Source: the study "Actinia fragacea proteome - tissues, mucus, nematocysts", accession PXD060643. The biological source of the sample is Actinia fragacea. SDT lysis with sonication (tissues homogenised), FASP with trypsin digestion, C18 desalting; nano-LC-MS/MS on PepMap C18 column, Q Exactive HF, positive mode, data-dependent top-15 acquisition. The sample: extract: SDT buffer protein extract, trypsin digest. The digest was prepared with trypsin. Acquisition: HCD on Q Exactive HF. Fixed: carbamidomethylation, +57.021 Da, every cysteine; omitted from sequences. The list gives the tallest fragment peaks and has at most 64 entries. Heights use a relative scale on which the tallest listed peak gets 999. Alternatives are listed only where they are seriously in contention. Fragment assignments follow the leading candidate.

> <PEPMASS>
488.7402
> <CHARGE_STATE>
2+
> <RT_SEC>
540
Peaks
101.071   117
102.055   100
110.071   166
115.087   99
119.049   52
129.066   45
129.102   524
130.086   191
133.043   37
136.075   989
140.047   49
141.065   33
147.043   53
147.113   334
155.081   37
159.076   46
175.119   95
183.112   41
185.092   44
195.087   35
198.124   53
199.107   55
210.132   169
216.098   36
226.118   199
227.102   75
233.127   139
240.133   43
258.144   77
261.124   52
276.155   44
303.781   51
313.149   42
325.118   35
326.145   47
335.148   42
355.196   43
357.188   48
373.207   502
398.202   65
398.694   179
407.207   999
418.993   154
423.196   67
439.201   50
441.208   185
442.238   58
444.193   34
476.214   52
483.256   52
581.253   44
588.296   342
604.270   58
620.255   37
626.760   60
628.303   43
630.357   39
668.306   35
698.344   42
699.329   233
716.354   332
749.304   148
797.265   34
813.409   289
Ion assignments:
101.071 imm Q
102.055 imm E
129.102 y1-H2O
130.086 y1-NH3
136.075 imm Y
147.113 y1
198.124 internal PQ-CO
199.107 internal PE-CO
216.098 internal QS
226.118 internal PQ
227.102 internal PE
233.127 a2
258.144 y2-H2O
261.124 b2
276.155 y2
313.149 internal PQS
355.196 y3-H2O
373.207 y3
398.202 y7-H2O^2+
398.694 y7-NH3^2+
407.207 y7^2+
441.208 internal PQSQ
476.214 b4
483.256 y4-H2O
588.296 y5
604.270 b5
698.344 y6-H2O
699.329 y6-NH3
716.354 y6
813.409 y7
Candidate peptides:
#1 YPQSQPEK	0.99
Modified residues: none
Explained intensity: 76%
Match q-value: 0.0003
Precursor neutral mass: 975.466 Da